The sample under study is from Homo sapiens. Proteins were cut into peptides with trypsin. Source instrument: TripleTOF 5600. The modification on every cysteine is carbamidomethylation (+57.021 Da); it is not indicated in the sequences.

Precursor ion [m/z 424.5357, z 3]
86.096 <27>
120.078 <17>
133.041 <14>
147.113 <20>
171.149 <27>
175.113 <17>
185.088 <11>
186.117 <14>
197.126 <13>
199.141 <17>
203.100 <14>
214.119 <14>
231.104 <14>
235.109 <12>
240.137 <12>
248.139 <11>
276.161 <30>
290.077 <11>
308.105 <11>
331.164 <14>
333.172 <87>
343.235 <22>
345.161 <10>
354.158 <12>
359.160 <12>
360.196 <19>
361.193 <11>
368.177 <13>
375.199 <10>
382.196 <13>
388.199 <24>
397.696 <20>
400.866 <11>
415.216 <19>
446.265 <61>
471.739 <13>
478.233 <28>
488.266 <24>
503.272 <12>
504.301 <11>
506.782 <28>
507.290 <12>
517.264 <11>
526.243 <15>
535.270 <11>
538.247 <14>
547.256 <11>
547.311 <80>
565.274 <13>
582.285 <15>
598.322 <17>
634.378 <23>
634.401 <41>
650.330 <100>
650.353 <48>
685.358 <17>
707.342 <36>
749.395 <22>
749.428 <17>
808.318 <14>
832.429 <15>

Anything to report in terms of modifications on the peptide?
No, there is none to report.

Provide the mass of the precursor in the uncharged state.
From (m/z − 1.00728) × 3 we get 1270.585 Da.

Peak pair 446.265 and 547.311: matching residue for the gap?
Gap 101.046: threonine (T), residue mass 101.048.

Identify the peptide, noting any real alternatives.
  TTQFSCTLGEK (0.99)

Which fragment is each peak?
| m/z | ion |
|---|---|
| 86.096 | imm. L/I |
| 120.078 | imm. F |
| 147.113 | y1 |
| 185.088 | b2-H2O |
| 203.100 | b2 |
| 331.164 | b3 |
| 333.172 | y3 |
| 345.161 | y6-H2O++ |
| 397.696 | y7++ |
| 446.265 | y4 |
| 478.233 | b4 |
| 526.243 | y9-H2O++ |
| 547.256 | b5-H2O |
| 547.311 | y5 |
| 707.342 | y6 |
| 808.318 | b7-H2O |